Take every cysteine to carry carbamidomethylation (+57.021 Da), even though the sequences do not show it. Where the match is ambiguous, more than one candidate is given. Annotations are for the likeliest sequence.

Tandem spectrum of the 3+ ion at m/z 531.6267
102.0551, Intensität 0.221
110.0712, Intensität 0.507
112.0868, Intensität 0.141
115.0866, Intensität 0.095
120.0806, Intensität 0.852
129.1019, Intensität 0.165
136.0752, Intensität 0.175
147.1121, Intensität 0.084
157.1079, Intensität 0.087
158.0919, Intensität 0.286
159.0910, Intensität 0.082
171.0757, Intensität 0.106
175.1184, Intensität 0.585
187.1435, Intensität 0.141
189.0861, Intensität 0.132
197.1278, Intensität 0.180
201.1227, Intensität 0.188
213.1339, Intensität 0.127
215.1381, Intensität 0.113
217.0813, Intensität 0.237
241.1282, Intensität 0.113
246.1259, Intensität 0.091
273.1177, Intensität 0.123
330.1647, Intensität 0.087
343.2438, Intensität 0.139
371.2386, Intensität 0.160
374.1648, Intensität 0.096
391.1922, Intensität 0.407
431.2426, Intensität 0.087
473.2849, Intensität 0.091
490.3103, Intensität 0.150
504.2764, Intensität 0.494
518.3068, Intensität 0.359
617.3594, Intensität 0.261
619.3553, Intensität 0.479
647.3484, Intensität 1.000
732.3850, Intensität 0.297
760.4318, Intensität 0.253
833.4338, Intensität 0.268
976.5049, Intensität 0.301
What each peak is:
y1	175.1184
y3	391.1922
y4	504.2764
y5	617.3594
y6	732.3850
y7	833.4338
b3	371.2386
b4	518.3068
b5	647.3484
b6	760.4318
b7^2	431.2426
b8	976.5049
y1-18	157.1079
y1-17	158.0919
y2-17	273.1177
y3-17	374.1648
b2-17	241.1282
a3	343.2438
a4	490.3103
a5	619.3553
internal TL-28	187.1435
internal TD-28	189.0861
internal TL-18	197.1278
internal TL	215.1381
internal TD	217.0813
internal ITD	330.1647
Imm-E	102.0551
Imm-R-17	112.0868
Imm-F	120.0806
Peptide matches:
1. RTLFEITDLLTDR, probability 99%
Mods: none
Precursor mass error: +0.8 ppm
Organism: Brugia malayi
Stretches of unproven order: R1-L3, T11-D12

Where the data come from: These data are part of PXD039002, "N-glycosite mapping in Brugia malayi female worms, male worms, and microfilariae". Origin (species): Brugia malayi. The sample: material: microfilariae; time: microfilariae; treatment: PNGase F deglycosylation in 18O water; extract: total tryptic peptides (no enrichment). The enzyme used for digestion was trypsin. The instrument in this experiment was Q Exactive; ions were fragmented by HCD.